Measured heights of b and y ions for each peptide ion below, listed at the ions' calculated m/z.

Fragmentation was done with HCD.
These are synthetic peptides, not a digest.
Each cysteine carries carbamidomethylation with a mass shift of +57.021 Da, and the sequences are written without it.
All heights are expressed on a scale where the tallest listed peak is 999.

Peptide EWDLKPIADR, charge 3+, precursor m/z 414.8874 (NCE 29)
175.119  150 "y1"
286.164  170 "y5^2"
290.146  40 "y2"
350.211  180 "y6^2"
361.183  280 "y3"
406.753  40 "y7^2"
464.267  190 "y8^2"
474.267  140 "y4"
557.306  20 "y9^2"
571.320  999 "y5"
699.415  50 "y6"

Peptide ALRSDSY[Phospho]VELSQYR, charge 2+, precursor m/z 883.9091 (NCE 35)
175.119  869 "y1"
185.128  130 "b2"
338.182  250 "y2"
341.230  519 "b3"
466.241  90 "y3"
543.289  999 "b5"
553.273  509 "y4"
630.321  120 "b6"
666.357  509 "y5"
791.849  160 "y12^2"
795.400  290 "y6"
873.350  100 "b7"
894.468  150 "y7"
972.419  100 "b8"
1101.461  400 "b9"
1224.530  719 "y9"
1339.557  140 "y10"
1426.589  370 "y11"

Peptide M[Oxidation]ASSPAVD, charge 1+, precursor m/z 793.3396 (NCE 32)
219.080  519 "b2"
233.113  170 "y2"
306.112  80 "b3"
393.144  110 "b4"
401.203  999 "y4"
488.235  140 "y5"
561.234  90 "b6"
660.302  80 "b7"

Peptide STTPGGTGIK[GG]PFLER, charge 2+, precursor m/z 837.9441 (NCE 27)
175.119  20 "y1"
189.087  10 "b2"
304.162  20 "y2"
417.246  10 "y3"
587.833  10 "y9^2"
616.343  20 "y10^2"
644.854  20 "y11^2"
661.367  210 "y5"
693.380  999 "y12^2"
743.904  160 "y13^2"
903.505  110 "y6"
1014.521  30 "b10"
1016.589  30 "y7"
1073.610  100 "y8"
1174.658  40 "y9"
1231.679  40 "y10"
1288.701  50 "y11"
1385.754  160 "y12"